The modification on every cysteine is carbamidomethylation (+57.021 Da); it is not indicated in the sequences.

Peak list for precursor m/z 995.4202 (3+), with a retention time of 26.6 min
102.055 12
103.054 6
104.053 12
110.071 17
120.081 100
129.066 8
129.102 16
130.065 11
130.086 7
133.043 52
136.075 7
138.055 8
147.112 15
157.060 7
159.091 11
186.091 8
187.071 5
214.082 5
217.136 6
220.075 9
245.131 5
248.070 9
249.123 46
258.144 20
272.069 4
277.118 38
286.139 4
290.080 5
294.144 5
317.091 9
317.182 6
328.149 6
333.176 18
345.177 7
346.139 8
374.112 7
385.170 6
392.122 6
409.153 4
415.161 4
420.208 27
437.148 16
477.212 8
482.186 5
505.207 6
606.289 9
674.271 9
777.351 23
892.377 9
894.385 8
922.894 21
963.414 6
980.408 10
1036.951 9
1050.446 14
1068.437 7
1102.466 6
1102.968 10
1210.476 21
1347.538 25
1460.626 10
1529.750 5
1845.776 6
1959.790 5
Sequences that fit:
1. FECSSGLMLDGPTEIHCSADGNWSGEK - 99%
Modifications: only the fixed ones
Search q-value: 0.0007
From protein: Complement factor H (CFH, F7E3H8)
Protein positions: 184-210
Observed mass: 2983.239 Da
Stretches of unproven order: F1-E2, S4-L7, P12-E14, G21-N22, G25-E26
Matched peaks: 147.112 (y1), 333.176 (y3), 420.208 (y4), 606.289 (y5), 777.351 (y7), 892.377 (y8), 963.414 (y9), 1050.446 (y10), 1210.476 (y11), 1347.538 (y12), 674.271 (y12(2+)), 1460.626 (y13), 894.385 (y16(2+)), 922.894 (y17(2+)), 980.408 (y18(2+)), 1036.951 (y19(2+)), 1102.466 (y20(2+)), 277.118 (b2), 437.148 (b3), 129.102 (y1-H2O), 130.086 (y1-NH3), 258.144 (y2-H2O), 249.123 (a2), 409.153 (a3), 187.071 (int. AD), 217.136 (int. LM-CO), 220.075 (int. CS-CO), 245.131 (int. LM), 248.070 (int. CS), 272.069 (int. EC-H2O), 286.139 (int. LDG), 290.080 (int. EC), 328.149 (int. PTE), 345.177 (int. SSGL), 385.170 (int. GPTE), 392.122 (int. CSSG), 102.055 (E immonium), 104.053 (M immonium), 110.071 (H immonium), 120.081 (F immonium), 133.043 (C(cam) immonium), 159.091 (W immonium), 1102.968 (y20(2+)+i)

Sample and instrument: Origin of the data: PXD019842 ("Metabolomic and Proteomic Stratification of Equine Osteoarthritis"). The sample originates from Equus caballus. Recorded for this sample: material: synovial fluid; extract: ProteoMiner depleted. Protein cleavage by trypsin. Measurements were performed with Q Exactive as the instrument.